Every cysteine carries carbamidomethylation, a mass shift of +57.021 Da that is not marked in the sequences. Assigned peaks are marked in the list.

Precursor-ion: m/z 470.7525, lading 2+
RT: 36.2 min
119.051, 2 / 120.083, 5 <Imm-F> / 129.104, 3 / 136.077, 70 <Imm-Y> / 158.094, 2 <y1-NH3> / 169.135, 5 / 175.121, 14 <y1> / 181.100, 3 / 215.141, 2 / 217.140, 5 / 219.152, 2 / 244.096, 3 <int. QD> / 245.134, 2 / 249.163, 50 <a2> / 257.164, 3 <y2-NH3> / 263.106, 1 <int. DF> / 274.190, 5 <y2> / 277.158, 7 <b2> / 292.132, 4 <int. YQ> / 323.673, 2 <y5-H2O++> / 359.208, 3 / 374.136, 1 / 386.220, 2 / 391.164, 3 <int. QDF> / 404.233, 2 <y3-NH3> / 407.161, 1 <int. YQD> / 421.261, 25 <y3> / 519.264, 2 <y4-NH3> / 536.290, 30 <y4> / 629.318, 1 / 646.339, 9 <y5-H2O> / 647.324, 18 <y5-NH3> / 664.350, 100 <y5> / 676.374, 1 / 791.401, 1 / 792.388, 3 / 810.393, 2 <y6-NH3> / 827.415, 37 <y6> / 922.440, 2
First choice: LYQDFVR
Conf.: almost certain, 99%
Competing matches: none
Theoretical neutral mass: 939.4814 Da; Share of listed intensity explained: 92%; Bonds covered: 6 of 6; Source protein: Gamma-enolase (ENO2, P09104); Taxon: Homo sapiens; Precursor neutral mass: 939.490 Da; Residues whose order the peaks leave open: none

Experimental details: Origin (species): Homo sapiens. These are HCD spectra.